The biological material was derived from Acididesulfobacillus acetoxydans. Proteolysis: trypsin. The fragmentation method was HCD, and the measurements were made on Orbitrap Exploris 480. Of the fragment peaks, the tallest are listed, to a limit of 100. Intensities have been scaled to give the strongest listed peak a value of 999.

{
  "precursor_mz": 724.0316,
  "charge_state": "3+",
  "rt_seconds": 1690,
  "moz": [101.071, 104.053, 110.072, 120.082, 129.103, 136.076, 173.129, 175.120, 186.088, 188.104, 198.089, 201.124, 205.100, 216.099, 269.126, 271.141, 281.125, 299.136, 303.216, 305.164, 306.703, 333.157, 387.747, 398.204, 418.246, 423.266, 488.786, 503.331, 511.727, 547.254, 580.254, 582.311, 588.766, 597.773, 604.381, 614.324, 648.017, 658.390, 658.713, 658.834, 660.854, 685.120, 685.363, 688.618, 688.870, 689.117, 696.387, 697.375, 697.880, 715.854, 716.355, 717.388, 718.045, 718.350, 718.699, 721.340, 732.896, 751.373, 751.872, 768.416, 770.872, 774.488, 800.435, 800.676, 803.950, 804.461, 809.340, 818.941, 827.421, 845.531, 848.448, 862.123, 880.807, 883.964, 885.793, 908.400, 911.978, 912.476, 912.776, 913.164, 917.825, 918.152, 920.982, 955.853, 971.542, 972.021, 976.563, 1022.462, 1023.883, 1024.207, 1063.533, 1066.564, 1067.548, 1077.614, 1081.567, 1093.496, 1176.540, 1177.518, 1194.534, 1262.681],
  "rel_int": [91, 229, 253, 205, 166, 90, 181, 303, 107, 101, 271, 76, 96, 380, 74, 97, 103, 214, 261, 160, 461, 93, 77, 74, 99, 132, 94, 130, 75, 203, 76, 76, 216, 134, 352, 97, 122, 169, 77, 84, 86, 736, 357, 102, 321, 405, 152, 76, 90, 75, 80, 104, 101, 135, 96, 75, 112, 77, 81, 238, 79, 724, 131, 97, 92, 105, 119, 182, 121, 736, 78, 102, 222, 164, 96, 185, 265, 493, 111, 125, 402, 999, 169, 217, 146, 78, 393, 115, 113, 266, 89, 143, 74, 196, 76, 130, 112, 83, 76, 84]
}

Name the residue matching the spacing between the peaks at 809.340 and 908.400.
The interval measures 99.060 and matches valine (V), residue mass 99.068.

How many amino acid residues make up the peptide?
21 residues.

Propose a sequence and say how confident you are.
GSANPHNMVNATMAGLTSLKR [probable, 90%]

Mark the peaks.
imm M: 104.053
imm H: 110.072
SL-CO internal: 173.129
y1: 175.120
AN internal: 186.088
a3: 188.104
b3-H2O: 198.089
SL internal: 201.124
b3: 216.099
y2: 303.216
y7^2: 387.747
y8^2: 423.266
y9^2: 488.786
y4: 503.331
b10^2: 511.727
b11^2: 547.254
b12-H2O^2: 588.766
b12^2: 597.773
y5: 604.381
y7: 774.488
b8: 809.340
y8: 845.531
b9: 908.400
y17-H2O^2: 911.978
y17-NH3^2: 912.476
y17^2: 920.982
y9: 976.563
b10: 1022.462
y10: 1077.614
b11: 1093.496
b12-H2O: 1176.540
b12-NH3: 1177.518
b12: 1194.534
y12: 1262.681

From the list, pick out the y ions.
y1, y2, y4, y5, y7, y8, y9, y10, y12 and y17.

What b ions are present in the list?
b3, b8, b9, b10, b11 and b12.

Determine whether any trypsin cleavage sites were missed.
Missed sites: 1, after K20.

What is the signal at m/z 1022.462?
m/z 1022.462 corresponds to b10, i.e. the first 10 residues (GSANPHNMVN), charge 1+.